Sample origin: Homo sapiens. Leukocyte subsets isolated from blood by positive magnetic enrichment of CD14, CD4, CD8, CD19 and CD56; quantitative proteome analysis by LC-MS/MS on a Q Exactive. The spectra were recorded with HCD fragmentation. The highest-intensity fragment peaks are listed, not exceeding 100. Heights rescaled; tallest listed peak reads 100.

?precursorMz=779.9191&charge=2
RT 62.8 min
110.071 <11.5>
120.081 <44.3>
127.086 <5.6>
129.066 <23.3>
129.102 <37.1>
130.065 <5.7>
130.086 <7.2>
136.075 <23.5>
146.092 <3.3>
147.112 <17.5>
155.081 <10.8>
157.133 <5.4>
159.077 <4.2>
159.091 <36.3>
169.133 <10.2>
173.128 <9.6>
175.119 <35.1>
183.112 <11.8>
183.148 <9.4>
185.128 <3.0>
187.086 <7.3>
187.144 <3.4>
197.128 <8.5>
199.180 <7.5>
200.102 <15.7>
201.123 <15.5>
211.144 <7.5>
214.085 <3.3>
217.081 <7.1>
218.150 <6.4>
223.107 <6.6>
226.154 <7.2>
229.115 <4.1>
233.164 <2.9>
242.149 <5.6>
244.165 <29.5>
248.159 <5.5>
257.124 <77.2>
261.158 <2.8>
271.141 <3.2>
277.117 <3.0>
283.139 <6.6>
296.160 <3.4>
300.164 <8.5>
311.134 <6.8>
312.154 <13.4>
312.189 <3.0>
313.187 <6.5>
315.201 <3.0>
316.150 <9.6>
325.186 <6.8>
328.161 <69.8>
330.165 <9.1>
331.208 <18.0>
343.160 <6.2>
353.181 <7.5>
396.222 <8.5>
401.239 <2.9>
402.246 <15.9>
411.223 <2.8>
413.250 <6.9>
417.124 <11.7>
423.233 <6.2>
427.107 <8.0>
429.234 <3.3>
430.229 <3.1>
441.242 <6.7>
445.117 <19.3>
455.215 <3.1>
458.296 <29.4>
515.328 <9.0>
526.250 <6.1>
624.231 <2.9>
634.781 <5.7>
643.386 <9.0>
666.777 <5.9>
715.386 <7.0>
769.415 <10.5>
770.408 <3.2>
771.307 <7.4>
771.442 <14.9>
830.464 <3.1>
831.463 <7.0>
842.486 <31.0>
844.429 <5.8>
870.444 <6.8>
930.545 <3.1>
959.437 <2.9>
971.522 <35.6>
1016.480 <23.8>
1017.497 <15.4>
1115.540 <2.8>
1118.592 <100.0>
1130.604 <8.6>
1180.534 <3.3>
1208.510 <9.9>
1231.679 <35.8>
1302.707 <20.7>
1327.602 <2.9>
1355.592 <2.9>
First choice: GAQAIFEAQQLAGVR
How sure: almost certain
PTMs: none; Elemental formula: C68H111N21O21; Calculated monoisotopic mass: 1557.8263 Da; Precursor error: -1.7 ppm; Explained intensity: 50%; Cleavages seen: 12 of 14; Species: Homo sapiens
Explained peaks:
* 120.081 = imm. F
* 129.066 = b2
* 157.133 = int(AI-CO)
* 175.119 = y1
* 185.128 = int(AI)
* 200.102 = int(AQ)
* 233.164 = int(IF-CO)
* 242.149 = int(QL)
* 257.124 = b3
* 261.158 = int(IF)
* 271.141 = int(AQA)
* 277.117 = int(FE)
* 300.164 = a4
* 311.134 = b4-NH3
* 313.187 = int(QAI)
* 328.161 = b4
* 331.208 = y3
* 402.246 = y4
* 413.250 = a5
* 423.233 = b5-H2O
* 441.242 = b5
* 515.328 = y5
* 643.386 = y6
* 771.442 = y7
* 842.486 = y8
* 971.522 = y9
* 1118.592 = y10
* 1231.679 = y11
* 1302.707 = y12